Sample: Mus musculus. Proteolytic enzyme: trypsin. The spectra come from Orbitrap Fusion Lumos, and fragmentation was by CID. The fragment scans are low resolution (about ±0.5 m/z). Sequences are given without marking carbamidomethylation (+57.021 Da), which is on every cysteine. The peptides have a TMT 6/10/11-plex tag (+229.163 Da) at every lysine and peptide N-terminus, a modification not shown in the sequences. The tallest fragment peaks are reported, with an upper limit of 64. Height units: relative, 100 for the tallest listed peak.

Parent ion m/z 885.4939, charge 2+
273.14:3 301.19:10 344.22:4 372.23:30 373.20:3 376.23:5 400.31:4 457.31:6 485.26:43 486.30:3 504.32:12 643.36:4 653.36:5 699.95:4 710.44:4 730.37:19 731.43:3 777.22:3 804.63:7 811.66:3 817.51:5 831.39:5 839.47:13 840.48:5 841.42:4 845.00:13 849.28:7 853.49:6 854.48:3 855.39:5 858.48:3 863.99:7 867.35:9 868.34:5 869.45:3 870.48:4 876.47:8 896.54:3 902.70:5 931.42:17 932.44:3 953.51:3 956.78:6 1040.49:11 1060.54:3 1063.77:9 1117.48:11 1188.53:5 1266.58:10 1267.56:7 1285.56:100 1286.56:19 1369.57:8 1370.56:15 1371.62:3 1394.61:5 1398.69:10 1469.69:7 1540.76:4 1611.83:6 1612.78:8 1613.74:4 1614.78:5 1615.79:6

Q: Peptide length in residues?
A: Peptide length = 15 residues.

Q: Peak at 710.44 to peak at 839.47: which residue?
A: The match is glutamate (E): gap 129.03, residue mass 129.04.

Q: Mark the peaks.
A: 273.14 [a1], 301.19 [b1], 344.22 [a2], 372.23 [b2], 373.20 [b2 isotope], 376.23 [y1], 457.31 [a3], 485.26 [b3], 504.32 [y3], 643.36 [y12²⁺], 653.36 [b5], 699.95 [y13²⁺], 710.44 [b6], 730.37 [y5], 731.43 [y5 isotope], 817.51 [y6], 839.47 [b7], 840.48 [b7 isotope], 876.47 [prec-H2O²⁺], 896.54 [b8], 931.42 [y8], 932.44 [y8 isotope], 953.51 [b9], 1040.49 [b10], 1060.54 [y9], 1117.48 [y10], 1188.53 [y11], 1266.58 [b12], 1285.56 [y12], 1286.56 [y12 isotope], 1394.61 [b14], 1398.69 [y13], 1469.69 [y14]

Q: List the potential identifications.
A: AALPAGEGGSPEGAK
Posterior probability: 99%

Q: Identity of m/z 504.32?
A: Identity of m/z 504.32: y3 - the last 3 residues (GAK), charge 1+.